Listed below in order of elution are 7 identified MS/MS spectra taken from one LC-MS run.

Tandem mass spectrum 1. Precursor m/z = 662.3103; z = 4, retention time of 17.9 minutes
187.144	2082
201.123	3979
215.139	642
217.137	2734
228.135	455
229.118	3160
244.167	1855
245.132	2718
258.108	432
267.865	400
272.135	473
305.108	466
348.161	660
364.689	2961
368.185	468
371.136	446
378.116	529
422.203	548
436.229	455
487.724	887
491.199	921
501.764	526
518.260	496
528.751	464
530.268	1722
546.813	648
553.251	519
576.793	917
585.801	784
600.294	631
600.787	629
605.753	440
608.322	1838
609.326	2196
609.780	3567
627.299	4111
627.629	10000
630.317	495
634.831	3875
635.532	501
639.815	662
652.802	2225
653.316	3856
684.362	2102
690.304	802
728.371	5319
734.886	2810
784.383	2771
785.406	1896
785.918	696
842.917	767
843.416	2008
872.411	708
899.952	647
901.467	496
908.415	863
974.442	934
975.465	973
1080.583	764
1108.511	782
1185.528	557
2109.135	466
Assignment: VESSTNNDNDTTVVQEKPNHFNR picked at isotope +1
Confidence in the match: 0.85
Other candidates: another sequence or form, probability 0.15
Fragment ions: a2 at 201.123, b2 at 229.118, y2-NH3 at 272.135, y3 at 436.229, y15+++ at 600.294, y10++ at 634.831, y11++ at 684.362, y12++ at 734.886, y6 at 784.383, y13++ at 785.406, y14++ at 842.917, y14++ isotope at 843.416, y15++ at 899.952

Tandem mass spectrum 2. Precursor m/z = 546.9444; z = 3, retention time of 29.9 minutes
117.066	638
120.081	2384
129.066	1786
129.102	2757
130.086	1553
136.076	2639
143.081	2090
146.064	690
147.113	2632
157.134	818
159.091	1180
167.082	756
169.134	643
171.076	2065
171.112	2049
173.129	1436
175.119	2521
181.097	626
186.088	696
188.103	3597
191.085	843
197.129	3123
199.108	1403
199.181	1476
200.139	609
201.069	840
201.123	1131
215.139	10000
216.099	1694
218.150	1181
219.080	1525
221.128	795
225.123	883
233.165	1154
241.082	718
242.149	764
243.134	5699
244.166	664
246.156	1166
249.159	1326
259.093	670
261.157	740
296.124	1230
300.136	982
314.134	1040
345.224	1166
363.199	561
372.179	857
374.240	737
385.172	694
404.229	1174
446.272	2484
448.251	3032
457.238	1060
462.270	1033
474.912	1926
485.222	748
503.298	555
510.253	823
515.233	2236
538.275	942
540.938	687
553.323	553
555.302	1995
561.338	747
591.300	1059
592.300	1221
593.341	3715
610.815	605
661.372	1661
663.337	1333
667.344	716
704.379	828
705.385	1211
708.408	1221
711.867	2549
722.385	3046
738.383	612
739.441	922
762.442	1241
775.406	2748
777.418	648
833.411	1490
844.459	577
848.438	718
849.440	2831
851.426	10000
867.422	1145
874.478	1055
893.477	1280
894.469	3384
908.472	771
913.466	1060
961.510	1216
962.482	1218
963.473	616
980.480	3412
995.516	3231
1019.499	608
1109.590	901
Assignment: NTPSEPVHC(+57.02)IVWAK picked at isotope +1
Confidence in the match: 0.99
Fragment ions: y1-H2O at 129.102, y1-NH3 at 130.086, y1 at 147.113, imm W at 159.091, a2 at 188.103, y2-H2O at 200.139, y2-NH3 at 201.123, b2 at 216.099, y2 at 218.150, b3-NH3 at 296.124, y3 at 404.229, y7++ at 457.238, y12+++ at 474.912, y4 at 503.298, parent-NH3+++ at 540.938, y9++ at 555.302, y10-H2O++ at 610.815, y11++ at 663.337, y12++ at 711.867, y7 at 913.466, y8-NH3 at 995.516, y9 at 1109.590

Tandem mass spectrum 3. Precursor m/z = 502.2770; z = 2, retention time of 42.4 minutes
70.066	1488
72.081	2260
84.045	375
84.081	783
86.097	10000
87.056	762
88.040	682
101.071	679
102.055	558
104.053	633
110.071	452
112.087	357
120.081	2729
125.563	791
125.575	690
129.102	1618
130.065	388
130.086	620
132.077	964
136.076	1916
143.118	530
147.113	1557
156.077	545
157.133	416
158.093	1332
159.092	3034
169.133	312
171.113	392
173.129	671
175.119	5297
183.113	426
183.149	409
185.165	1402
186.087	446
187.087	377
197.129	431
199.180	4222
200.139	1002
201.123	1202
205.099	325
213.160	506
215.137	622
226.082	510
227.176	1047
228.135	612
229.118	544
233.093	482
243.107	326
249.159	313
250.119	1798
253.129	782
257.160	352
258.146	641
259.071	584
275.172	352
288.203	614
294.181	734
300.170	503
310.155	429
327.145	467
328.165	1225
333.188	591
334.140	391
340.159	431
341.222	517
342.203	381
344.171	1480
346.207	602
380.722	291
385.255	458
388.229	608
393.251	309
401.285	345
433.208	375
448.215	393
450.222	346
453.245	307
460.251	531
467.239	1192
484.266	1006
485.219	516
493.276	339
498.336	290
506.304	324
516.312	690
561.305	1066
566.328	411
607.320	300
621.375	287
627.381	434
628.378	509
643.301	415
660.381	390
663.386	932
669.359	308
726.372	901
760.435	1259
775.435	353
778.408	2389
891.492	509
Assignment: NQPFDLIR picked at isotope +1
Confidence in the match: 0.90
Fragment ions: imm P at 70.066, imm Q-NH3 at 84.045, imm L/I at 86.097, a1 at 87.056, imm D at 88.040, imm Q at 101.071, imm R-NH3 at 112.087, imm F at 120.081, y1-NH3 at 158.093, y1 at 175.119, b2-NH3 at 226.082, b2 at 243.107, y2 at 288.203, b3 at 340.159, int. DLI at 342.203, y6++ at 380.722, y3 at 401.285, y4 at 516.312, y5 at 663.386, y6 at 760.435

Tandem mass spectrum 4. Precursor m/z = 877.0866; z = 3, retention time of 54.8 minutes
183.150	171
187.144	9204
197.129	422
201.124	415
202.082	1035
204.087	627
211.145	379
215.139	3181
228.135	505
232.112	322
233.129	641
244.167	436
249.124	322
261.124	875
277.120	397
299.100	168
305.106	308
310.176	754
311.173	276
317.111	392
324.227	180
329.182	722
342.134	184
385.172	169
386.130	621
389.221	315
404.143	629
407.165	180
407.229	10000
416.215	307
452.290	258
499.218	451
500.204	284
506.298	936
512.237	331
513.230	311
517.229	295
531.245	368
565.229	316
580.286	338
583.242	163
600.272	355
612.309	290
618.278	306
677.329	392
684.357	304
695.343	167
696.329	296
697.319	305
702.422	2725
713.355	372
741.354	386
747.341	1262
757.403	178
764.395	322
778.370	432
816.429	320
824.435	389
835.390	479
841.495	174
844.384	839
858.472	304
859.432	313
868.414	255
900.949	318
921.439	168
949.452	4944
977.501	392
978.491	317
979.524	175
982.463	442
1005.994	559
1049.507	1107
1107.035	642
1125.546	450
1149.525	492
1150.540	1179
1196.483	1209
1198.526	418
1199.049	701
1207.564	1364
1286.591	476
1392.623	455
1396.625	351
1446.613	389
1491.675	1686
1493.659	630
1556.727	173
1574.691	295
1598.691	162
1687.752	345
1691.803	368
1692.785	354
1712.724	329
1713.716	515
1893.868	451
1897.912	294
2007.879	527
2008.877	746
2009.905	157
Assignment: TLNSDSLPILQC(+57.02)HGDC(+57.02)DPVVPYK picked at isotope +1
Confidence in the match: 0.99
Fragment ions: int. LP-CO at 183.150, a2 at 187.144, b2-H2O at 197.129, int. SL at 201.124, int. NS at 202.082, int. LP at 211.145, b2 at 215.139, int. LN at 228.135, int. PY-CO at 233.129, int. PY at 261.124, int. NSD-H2O at 299.100, y2 at 310.176, b3-H2O at 311.173, int. NSD at 317.111, int. LPI at 324.227, b3 at 329.182, y3-H2O at 389.221, int. NSDS at 404.143, y3 at 407.229, b4 at 416.215, int. PILQ at 452.290, y4 at 506.298, b5-H2O at 513.230, b5 at 531.245, b6 at 618.278, y6 at 702.422, b7-H2O at 713.355, y14++ at 844.384, y16++ at 949.452, y17++ at 1005.994, y18++ at 1049.507, y19++ at 1107.035, y10 at 1149.525, y20++ at 1150.540, y21-NH3++ at 1199.049, y21++ at 1207.564, y11 at 1286.591, y12 at 1446.613, y13 at 1574.691, y14 at 1687.752, y16 at 1897.912

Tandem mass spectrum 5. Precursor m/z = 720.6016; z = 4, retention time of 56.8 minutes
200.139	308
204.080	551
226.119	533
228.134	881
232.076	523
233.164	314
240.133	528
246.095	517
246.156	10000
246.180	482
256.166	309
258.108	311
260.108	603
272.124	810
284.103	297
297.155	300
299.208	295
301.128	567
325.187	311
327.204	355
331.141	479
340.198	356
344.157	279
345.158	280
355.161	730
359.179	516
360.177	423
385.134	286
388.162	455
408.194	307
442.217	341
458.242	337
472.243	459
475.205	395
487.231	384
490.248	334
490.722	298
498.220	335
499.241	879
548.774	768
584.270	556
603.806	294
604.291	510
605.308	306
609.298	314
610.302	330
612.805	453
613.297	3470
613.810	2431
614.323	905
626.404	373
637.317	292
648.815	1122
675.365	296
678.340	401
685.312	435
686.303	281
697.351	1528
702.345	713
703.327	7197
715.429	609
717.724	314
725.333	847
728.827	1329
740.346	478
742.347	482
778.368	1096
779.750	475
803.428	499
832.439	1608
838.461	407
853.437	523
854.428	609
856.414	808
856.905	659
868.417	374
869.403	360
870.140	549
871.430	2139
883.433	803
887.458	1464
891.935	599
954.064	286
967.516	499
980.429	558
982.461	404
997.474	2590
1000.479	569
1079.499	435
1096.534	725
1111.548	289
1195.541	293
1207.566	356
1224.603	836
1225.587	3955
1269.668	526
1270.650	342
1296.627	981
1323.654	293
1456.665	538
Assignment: KAPDGDIWNVAGVVC(+57.02)APQEPHFDEVK picked at isotope +1
Confidence in the match: 0.99
Fragment ions: b2 at 200.139, b5-H2O++ at 226.119, int. VAG at 228.134, y2 at 246.180, int. GVV at 256.166, int. APQ at 297.155, int. VAGV at 327.204, int. VC(+57.02)A at 331.141, int. PQE at 355.161, int. PDGD at 385.134, b8++ at 442.217, y4-H2O at 472.243, y4 at 490.248, b9-NH3++ at 490.722, int. PDGDI at 498.220, b9++ at 499.241, b10++ at 548.774, b6 at 584.270, b12-H2O++ at 603.806, b12-NH3++ at 604.291, b12++ at 612.805, y10++ at 613.297, y5 at 637.317, y11++ at 648.815, b7 at 697.351, y12++ at 728.827, y13++ at 778.368, y7-H2O at 853.437, y15++ at 856.414, y7 at 871.430, b8 at 883.433, y16++ at 891.935, y8-H2O at 982.461, b9 at 997.474, y8 at 1000.479, b10-NH3 at 1079.499, b10 at 1096.534, b12-NH3 at 1207.566, b12 at 1224.603, y10 at 1225.587, y11 at 1296.627, b13 at 1323.654, y12 at 1456.665

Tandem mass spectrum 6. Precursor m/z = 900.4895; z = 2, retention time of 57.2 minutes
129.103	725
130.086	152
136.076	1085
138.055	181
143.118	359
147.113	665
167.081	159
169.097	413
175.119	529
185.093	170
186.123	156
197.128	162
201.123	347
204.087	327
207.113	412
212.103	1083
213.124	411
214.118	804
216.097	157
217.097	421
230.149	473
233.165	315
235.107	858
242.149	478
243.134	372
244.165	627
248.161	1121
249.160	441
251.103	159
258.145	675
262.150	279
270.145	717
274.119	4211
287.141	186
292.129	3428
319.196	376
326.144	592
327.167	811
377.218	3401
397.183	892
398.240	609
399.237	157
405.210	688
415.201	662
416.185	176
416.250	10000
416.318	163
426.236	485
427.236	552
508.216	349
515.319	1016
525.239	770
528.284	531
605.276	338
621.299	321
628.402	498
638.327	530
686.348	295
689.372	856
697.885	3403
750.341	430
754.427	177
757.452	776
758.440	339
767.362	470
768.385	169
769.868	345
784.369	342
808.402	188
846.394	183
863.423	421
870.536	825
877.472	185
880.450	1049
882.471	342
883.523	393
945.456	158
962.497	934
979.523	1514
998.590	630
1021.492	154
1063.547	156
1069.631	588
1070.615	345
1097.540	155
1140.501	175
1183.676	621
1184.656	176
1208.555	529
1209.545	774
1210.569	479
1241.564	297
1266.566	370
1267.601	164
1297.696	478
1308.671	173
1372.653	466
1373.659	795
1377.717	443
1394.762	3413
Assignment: FSGLPNNAQLELVPATK picked at isotope +1
Confidence in the match: 0.99
Fragment ions: y1-H2O at 129.103, y1-NH3 at 130.086, y1 at 147.113, int. PA at 169.097, int. VP at 197.128, a2 at 207.113, int. PN at 212.103, b2-H2O at 217.097, y2-H2O at 230.149, b2 at 235.107, int. QL at 242.149, int. LE at 243.134, y2 at 248.161, int. SGL at 258.145, int. PAT at 270.145, b3-H2O at 274.119, b3 at 292.129, y3 at 319.196, int. PNN at 326.144, a4 at 377.218, int. PNNA at 397.183, y4-H2O at 398.240, b4 at 405.210, y4 at 416.250, y5 at 515.319, int. PNNAQ at 525.239, y6 at 628.402, int. PNNAQL at 638.327, y13-NH3++ at 689.372, y13++ at 697.885, y14++ at 754.427, y7 at 757.452, b8-NH3 at 784.369, y8 at 870.536, y9 at 998.590, y10 at 1069.631, y11 at 1183.676, y12 at 1297.696, y13-NH3 at 1377.717, y13 at 1394.762

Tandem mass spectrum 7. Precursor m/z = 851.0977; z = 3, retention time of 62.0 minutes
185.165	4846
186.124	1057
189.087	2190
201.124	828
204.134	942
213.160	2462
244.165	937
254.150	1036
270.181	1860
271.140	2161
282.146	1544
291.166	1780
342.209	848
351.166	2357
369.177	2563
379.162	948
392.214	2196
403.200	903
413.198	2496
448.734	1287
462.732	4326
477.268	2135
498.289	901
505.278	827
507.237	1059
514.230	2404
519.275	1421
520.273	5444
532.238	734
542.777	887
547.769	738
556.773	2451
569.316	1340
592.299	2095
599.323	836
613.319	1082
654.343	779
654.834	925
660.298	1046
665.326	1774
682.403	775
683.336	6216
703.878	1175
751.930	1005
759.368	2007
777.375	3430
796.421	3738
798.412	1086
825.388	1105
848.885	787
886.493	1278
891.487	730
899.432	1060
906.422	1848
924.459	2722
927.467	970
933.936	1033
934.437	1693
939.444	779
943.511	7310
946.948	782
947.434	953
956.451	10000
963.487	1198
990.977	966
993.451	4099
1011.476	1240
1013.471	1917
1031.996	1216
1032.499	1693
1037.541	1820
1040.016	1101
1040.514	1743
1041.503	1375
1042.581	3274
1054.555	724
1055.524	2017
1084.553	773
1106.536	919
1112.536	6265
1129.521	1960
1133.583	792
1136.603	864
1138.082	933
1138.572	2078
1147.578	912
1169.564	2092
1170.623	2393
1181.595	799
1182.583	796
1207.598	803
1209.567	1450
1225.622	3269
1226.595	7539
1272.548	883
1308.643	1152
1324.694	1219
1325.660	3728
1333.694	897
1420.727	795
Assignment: TSPFESHLNVIVGNVC(+57.02)LYGATSGK picked at isotope +1
Confidence in the match: 0.99
Fragment ions: y2-H2O at 186.124, b2 at 189.087, y2 at 204.134, int. IVG at 270.181, int. VGN at 271.140, y3 at 291.166, y4 at 392.214, b9++ at 507.237, y6 at 520.273, b10-H2O++ at 547.769, b10++ at 556.773, b11++ at 613.319, y7-H2O at 665.326, y7 at 683.336, y8 at 796.421, b8 at 899.432, y9 at 956.451, b9 at 1013.471, y10 at 1055.524, b10 at 1112.536, y11 at 1169.564, y22++ at 1181.595, y12-NH3 at 1209.567, b11 at 1225.622, y12 at 1226.595, b12 at 1324.694, y13 at 1325.660, y14-H2O at 1420.727

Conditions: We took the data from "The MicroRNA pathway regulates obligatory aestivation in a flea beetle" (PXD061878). The sample is from Psylliodes chrysocephalus. Recorded for this sample: material: whole body, adult females (pool of 4). The protease here was trypsin. The instrument in this experiment was Q Exactive; ions were fragmented by HCD.